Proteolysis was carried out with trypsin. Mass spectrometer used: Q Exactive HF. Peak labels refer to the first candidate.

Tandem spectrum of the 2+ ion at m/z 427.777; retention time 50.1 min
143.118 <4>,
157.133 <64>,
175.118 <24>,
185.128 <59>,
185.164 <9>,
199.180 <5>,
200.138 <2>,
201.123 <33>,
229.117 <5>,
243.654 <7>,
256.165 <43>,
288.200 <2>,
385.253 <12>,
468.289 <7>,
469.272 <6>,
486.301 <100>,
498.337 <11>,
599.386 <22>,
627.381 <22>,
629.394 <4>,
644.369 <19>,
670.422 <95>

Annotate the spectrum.
y1 +R 175.118 | y2 +L 288.200 | y4 +PT 486.301 | y4(2+) 243.654 | y5 +L 599.386 | y6 +A 670.422 | b2 +AL 185.128 | b3 +A 256.165 | y4-H2O 468.289 | y4-NH3 469.272 | a2 157.133

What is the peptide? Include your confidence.
ALALPTLR, strong, 95%

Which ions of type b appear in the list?
b2 and b3.